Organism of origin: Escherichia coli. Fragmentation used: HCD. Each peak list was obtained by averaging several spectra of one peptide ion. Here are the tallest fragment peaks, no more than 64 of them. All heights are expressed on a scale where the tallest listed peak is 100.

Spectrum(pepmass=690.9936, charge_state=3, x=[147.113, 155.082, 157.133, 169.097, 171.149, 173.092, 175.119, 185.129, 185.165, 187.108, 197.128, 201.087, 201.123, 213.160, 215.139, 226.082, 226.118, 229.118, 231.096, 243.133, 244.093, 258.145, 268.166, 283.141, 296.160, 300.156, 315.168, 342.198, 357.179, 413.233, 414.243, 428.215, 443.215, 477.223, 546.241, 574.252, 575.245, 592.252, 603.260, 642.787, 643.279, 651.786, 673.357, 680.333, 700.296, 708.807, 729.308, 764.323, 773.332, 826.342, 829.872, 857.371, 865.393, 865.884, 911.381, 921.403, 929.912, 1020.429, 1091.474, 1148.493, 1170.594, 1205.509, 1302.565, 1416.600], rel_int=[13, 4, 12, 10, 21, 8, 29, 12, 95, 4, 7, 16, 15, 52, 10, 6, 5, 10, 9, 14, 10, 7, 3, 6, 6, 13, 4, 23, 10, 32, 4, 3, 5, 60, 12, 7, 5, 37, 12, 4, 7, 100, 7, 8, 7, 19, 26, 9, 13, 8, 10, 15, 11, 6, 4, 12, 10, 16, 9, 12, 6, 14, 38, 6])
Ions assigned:
- y_1, 175.12
- y_5, 592.25
- y_6, 729.31
- y_7, 857.37
- y_8, 1020.43
- y_9, 1091.47
- y_9^2, 546.24
- y_10, 1148.49
- y_11, 1205.51
- y_11^2, 603.26
- y_12, 1302.57
- y_12^2, 651.79
- y_13, 1416.60
- y_13^2, 708.81
- y_14^2, 773.33
- y_15^2, 829.87
- y_16^2, 865.39
- y_17^2, 929.91
- b_2, 213.16
- b_3, 342.20
- y_4-NH3^2, 231.10
- y_12-H2O^2, 642.79
- y_12-NH3^2, 643.28
- y_13-NH3^2, 700.30
- y_14-H2O^2, 764.32
- y_17-NH3^2, 921.40
- a_2, 185.17
- int PG, 155.08
- int AL-CO, 157.13
- int EA-CO, 173.09
- int AL, 185.13
- int EA, 201.09
- int VE-CO, 201.12
- int LE-CO, 215.14
- int EN-H2O, 226.08
- int VE, 229.12
- int LE, 243.13
- int EN, 244.09
- int PGGA, 283.14
- int VEA, 300.16
- int LEN, 357.18
- int ALEN, 428.22
- int EALE, 443.22
- y_16^2 iso1, 865.88
Potential peptides:
1) IVEALENPGGAYQHNGMDR - 99%
Formula: C87H135N27O30S
Calculated mass: 2069.9589 Da
Order taken from the database: I1-V2, N15-D18